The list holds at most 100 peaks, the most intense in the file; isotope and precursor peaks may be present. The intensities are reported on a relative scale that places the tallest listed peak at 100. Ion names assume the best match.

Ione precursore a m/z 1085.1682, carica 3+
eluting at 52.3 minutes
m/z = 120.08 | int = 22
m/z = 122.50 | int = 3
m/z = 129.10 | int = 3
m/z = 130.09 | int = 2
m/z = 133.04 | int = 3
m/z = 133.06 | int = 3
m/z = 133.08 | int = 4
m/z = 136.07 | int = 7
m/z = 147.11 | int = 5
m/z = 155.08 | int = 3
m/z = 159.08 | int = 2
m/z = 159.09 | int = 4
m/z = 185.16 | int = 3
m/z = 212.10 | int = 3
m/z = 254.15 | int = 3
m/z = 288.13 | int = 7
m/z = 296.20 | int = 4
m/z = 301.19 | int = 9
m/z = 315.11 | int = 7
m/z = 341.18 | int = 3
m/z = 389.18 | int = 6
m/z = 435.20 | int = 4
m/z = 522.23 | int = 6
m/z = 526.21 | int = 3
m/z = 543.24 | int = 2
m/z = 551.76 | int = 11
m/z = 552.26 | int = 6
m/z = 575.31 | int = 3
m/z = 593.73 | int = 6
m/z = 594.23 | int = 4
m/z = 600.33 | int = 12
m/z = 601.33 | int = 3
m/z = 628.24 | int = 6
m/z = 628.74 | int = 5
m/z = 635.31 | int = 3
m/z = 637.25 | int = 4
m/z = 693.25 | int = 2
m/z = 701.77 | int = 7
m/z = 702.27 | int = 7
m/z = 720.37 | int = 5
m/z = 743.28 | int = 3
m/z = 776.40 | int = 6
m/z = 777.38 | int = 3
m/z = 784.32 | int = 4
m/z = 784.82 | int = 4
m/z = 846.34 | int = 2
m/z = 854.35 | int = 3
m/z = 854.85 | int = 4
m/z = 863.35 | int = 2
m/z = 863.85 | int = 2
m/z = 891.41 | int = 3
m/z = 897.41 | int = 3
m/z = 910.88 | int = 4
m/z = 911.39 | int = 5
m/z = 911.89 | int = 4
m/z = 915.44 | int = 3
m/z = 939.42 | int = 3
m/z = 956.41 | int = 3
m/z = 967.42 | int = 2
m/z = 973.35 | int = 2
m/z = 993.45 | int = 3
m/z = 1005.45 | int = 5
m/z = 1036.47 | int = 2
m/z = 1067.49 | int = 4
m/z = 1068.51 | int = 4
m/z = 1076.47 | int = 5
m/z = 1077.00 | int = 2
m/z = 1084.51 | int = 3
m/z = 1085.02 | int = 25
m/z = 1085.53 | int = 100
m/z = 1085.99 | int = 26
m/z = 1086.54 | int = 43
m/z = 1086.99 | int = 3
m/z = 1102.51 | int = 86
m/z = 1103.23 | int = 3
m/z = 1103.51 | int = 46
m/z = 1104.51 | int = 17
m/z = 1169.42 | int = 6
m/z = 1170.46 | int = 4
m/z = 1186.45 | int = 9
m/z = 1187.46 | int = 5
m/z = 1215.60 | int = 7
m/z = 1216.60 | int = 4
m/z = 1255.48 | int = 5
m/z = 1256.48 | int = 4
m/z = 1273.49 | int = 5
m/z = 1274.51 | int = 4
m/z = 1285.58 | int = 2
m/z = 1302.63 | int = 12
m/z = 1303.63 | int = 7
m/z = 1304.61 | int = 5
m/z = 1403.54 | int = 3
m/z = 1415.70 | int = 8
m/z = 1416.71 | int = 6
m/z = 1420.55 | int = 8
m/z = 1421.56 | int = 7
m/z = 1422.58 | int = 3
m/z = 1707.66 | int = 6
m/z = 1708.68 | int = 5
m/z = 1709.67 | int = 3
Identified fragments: 120.08 (imm. F), 129.10 (y1-H2O), 130.09 (y1-NH3), 133.04 (imm. C(cam)), 147.11 (y1), 155.08 (b2), 159.08 (int. GT), 212.10 (int. PN), 315.11 (b3), 526.21 (b5), 543.24 (y10-NH3++), 551.76 (y10++), 552.26 (y10++ isotope), 575.31 (y5), 776.40 (y7), 891.41 (y8), 973.35 (b9), 1005.45 (y9), 1102.51 (y10), 1103.51 (y10 isotope), 1104.51 (y10 2nd isotope), 1169.42 (b11-NH3), 1186.45 (b11), 1187.46 (b11 isotope), 1215.60 (y11), 1216.60 (y11 isotope), 1255.48 (b12-H2O), 1256.48 (b12-H2O isotope), 1273.49 (b12), 1274.51 (b12 isotope), 1285.58 (y12-NH3), 1302.63 (y12), 1303.63 (y12 isotope), 1403.54 (b13-NH3), 1415.70 (y13), 1416.71 (y13 isotope), 1420.55 (b13), 1707.66 (b16-H2O)
Match: GPC(+57.02)PNC(+57.02)GTENVSFFGTILSIPNDSNTNNVK
Assignment confidence: secure
Modifications: carbamidomethylation on C3 and carbamidomethylation on C6 | Error: +0.4 ppm | Matched intensity: 44% | Bonds covered: 16 of 29 | Residues the ladder does not order: G1-P2, P4-N5, C6-E9, N10-V11, F14-I17, S24-N25, T26-V29

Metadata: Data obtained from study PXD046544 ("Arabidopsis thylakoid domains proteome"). The sample originates from Arabidopsis thaliana. Recorded for this sample: strain: Col-0; genotype: wild type; material: thylakoid stroma lamellae fraction. Proteins were proteolysed with trypsin. Mass spectrometer: Q Exactive. Fragmentation method: HCD.